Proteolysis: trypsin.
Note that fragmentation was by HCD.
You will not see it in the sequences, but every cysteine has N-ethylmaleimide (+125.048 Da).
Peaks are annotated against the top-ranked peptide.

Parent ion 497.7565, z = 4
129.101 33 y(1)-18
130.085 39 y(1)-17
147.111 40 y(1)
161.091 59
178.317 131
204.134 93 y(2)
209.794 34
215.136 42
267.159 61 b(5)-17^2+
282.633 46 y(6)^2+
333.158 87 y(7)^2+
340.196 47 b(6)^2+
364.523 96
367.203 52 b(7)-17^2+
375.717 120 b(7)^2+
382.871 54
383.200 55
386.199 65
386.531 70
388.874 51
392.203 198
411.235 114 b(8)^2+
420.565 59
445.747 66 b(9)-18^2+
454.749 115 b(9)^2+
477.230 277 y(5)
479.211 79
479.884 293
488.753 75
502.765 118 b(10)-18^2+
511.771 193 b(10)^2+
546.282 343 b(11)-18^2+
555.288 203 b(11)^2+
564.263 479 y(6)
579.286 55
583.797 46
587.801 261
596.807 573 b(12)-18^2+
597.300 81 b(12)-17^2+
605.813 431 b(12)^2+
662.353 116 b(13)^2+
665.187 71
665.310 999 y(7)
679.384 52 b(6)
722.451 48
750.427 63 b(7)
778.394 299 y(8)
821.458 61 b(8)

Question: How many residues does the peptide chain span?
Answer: It contains 20 residues.

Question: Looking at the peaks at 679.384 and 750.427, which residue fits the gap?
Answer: Delta = 71.043; match: alanine (A) (residue mass 71.037).

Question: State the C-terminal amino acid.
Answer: It is lysine (K).

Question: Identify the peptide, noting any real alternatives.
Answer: KRPAPEAASNSTITSGSEGK
Confidence: 0.99
Other possibilities: none

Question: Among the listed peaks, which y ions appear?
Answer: y1, y2, y5, y6, y7 and y8.

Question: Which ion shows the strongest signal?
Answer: It is y(7) at m/z 665.310: the last 7 residues (TSGSEGK), charge 1+.